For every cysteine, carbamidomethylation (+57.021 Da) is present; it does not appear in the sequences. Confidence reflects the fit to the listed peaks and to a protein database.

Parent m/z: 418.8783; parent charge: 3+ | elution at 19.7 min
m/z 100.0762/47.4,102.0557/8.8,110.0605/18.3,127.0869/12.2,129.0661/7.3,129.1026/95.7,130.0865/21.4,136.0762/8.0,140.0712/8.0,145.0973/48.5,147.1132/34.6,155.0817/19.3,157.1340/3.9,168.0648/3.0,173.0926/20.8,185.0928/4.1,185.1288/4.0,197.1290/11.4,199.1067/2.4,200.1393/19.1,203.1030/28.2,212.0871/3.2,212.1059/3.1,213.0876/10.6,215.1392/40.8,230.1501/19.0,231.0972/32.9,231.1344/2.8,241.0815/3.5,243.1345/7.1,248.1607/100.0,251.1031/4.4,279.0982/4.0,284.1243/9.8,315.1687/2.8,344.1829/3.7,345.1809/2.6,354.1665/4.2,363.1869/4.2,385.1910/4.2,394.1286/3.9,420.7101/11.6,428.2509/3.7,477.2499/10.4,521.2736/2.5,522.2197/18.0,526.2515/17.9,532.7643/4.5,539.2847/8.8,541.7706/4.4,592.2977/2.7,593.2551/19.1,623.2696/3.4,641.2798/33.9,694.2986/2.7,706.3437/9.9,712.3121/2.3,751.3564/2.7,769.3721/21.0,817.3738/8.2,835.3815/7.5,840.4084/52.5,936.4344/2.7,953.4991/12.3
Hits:
#1 ATEIAKDYDTK (0.99)
PTMs: none; Molecular formula: C54H87N13O21; Precursor mass error: -0.7 ppm; Explained intensity: 80%; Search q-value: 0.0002; From protein: Electron transfer flavoprotein subunit alpha (etfA3, Q18AQ5); Position in protein: 26-36; Precursor neutral mass: 1253.613 Da
Peak identities:
m/z 100.0762/47.4 none,102.0557/8.8 immonium E,110.0605/18.3 none,127.0869/12.2 none,129.0661/7.3 none,129.1026/95.7 y1-H2O,130.0865/21.4 y1-NH3,136.0762/8.0 immonium Y,140.0712/8.0 none,145.0973/48.5 a2,147.1132/34.6 y1,155.0817/19.3 b2-H2O,157.1340/3.9 internal-IA-CO,168.0648/3.0 none,173.0926/20.8 b2,185.0928/4.1 none,185.1288/4.0 internal-IA,197.1290/11.4 none,199.1067/2.4 none,200.1393/19.1 internal-AK,203.1030/28.2 internal-TE-CO,212.0871/3.2 none,212.1059/3.1 none,213.0876/10.6 internal-TE-H2O,215.1392/40.8 internal-EI-CO,230.1501/19.0 y2-H2O,231.0972/32.9 internal-TE,231.1344/2.8 y2-NH3,241.0815/3.5 none,243.1345/7.1 internal-EI,248.1607/100.0 y2,251.1031/4.4 internal-DY-CO,279.0982/4.0 internal-DY,284.1243/9.8 b3-H2O,315.1687/2.8 internal-AKD,344.1829/3.7 internal-TEI,345.1809/2.6 y3-H2O,354.1665/4.2 none,363.1869/4.2 y3,385.1910/4.2 y6++,394.1286/3.9 internal-DYD,420.7101/11.6 y7++,428.2509/3.7 internal-IAKD,477.2499/10.4 y8++,521.2736/2.5 none,522.2197/18.0 internal-KDYD,526.2515/17.9 y4,532.7643/4.5 y9-H2O++,539.2847/8.8 none,541.7706/4.4 y9++,592.2977/2.7 y10++,593.2551/19.1 none,623.2696/3.4 y5-H2O,641.2798/33.9 y5,694.2986/2.7 none,706.3437/9.9 none,712.3121/2.3 none,751.3564/2.7 y6-H2O,769.3721/21.0 y6,817.3738/8.2 none,835.3815/7.5 none,840.4084/52.5 y7,936.4344/2.7 none,953.4991/12.3 y8

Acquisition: Material from Clostridioides difficile 630 was analysed. Spore protein pellets in 8 M urea/100 mM NH4HCO3, sonicated, reduced (TCEP), alkylated (iodoacetamide), digested with Lys-C then trypsin, C18 desalted; nLC-1000 coupled to Q Exactive HF, DDA. Conditions of this sample: strain: 630; material: spores; extract: total spore proteins, urea 8 M. Proteolysis: trypsin. How were the spectra acquired? On Q Exactive HF, using HCD.